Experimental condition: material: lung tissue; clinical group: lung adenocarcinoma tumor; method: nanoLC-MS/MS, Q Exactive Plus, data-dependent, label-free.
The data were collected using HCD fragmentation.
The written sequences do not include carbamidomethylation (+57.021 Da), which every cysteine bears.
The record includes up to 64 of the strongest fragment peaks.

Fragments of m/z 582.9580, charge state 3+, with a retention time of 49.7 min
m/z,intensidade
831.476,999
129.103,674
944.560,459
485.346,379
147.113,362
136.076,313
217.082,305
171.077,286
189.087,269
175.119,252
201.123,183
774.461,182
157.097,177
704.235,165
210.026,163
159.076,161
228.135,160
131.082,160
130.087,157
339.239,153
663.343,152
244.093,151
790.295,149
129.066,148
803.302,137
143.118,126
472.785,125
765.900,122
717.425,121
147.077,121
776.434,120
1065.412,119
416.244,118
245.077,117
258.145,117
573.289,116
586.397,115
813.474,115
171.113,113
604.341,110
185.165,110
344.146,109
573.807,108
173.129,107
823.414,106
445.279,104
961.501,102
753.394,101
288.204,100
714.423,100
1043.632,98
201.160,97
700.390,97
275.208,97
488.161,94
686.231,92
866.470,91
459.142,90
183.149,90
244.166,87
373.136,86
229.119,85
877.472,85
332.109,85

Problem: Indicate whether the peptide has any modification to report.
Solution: No, none to report.

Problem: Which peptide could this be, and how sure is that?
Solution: TDDQDEVLGGMTPLKK
Posterior probability: 99%

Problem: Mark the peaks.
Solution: 147.113 y1 +K, 275.208 y2 +K, 485.346 y4 +PL, 586.397 y5 +T, 717.425 y6 +M, 774.461 y7 +G, 831.476 y8 +G, 416.244 y8^2, 944.560 y9 +L, 472.785 y9^2, 1043.632 y10 +V, 765.900 y14^2, 823.414 y15^2 +D, 217.082 b2 +TD, 332.109 b3 +D, 704.235 b6 +QDE, 803.302 b7 +V, 129.103 y1-H2O, 130.087 y1-NH3, 813.474 y8-H2O, 686.231 b6-H2O, 189.087 a2, 143.118 internal-LG-CO, 171.113 internal-LG, 201.123 internal-EV-CO, 228.135 internal-LGG, 229.119 internal-EV, 244.093 internal-DQ, 245.077 internal-DE, 339.239 internal-PLK, 344.146 internal-DEV, 373.136 internal-QDE, 488.161 internal-DQDE

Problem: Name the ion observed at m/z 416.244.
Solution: The ion observed at m/z 416.244 is y8^2. It represents the last 8 residues (GGMTPLKK), charge 2+.

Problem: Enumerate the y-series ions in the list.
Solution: y1, y2, y4, y5, y6, y7, y8, y9, y10, y14 and y15.

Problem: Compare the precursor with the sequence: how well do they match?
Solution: From the calculated m/z, 582.9575, an error of +0.9 ppm follows.

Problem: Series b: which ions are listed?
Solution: b2, b3, b6 and b7.